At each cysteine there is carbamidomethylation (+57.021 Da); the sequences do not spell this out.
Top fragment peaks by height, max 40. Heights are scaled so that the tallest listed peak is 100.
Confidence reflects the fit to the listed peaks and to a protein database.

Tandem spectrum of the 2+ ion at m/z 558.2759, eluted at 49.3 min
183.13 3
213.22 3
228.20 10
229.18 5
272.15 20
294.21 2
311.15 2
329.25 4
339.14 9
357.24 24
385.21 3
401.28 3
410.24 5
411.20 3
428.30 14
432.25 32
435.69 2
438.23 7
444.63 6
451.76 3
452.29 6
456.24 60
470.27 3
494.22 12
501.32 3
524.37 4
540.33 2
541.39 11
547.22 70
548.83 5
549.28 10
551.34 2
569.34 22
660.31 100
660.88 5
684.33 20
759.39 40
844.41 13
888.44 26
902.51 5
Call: AGVEVIDCPR (almost certain, 99%)
Elemental formula: C46H78N14O16S; Calculated monoisotopic mass: 1114.5441 Da; Cleavages seen: 7 of 9; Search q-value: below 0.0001; Measured neutral mass: 1114.537 Da; Stretches of unproven order: A1-G2, P9-R10
Explained peaks: 660.31 y(5) | 547.22 y(4) | 456.24 b(5) | 759.39 y(6) | 432.25 y(3) | 888.44 y(7) | 357.24 b(4) | 569.34 b(6) | 272.15 y(2) | 684.33 b(7) | 428.30 a(5) | 844.41 b(8) | 494.22 y(8)^2 | 541.39 a(6) | 549.28 precursor-H2O^2 | 228.20 b(3) | 339.14 b(4)-H2O | 438.23 b(5)-H2O | 444.63 y(7)^2 | 329.25 a(4) | 551.34 b(6)-H2O

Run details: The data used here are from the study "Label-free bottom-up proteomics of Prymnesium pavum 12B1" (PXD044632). Taxonomy: Prymnesium parvum. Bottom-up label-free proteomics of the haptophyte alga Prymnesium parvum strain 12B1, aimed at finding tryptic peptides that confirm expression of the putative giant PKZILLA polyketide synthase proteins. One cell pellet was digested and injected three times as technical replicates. Conditions of this sample: strain: 12B1; material: lyophilized cell pellet; extract: tryptic peptides (urea/SDS lysate). The digestion used trypsin. Which instrument and fragmentation? Orbitrap Fusion and CID. MS2 resolution: low (0.5 m/z tolerance).